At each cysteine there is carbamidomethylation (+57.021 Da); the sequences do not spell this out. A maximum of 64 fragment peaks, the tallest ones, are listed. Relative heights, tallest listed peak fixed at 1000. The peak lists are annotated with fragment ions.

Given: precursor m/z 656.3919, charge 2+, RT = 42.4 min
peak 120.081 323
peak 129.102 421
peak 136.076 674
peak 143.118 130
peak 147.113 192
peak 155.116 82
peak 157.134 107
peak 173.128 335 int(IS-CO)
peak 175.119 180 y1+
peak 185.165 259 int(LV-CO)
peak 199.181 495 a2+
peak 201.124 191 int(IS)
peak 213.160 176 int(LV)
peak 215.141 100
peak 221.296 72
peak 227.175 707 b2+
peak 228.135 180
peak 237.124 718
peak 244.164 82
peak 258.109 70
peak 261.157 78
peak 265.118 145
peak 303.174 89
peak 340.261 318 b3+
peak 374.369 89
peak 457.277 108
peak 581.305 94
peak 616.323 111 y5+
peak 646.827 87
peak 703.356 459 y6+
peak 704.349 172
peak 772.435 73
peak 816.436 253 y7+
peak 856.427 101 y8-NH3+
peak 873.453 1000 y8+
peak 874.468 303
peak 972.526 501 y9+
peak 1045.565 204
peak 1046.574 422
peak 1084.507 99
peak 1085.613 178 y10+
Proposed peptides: {"LLLVGISAQQNR": 0.99}
Mods: none
Calculated monoisotopic mass: 1310.7670 Da
Intensity explained: 51%
Cleavages seen: 7 of 11
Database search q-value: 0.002
Observed mass: 1310.769 Da
Peptide ends: one end was not made by the enzyme

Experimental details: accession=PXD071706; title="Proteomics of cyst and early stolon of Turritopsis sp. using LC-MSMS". Sample details: organism: Turritopsis sp; material: cyst; treatment: mechanical injury. Protease used: trypsin. Instrument: LTQ Orbitrap; fragmentation: HCD.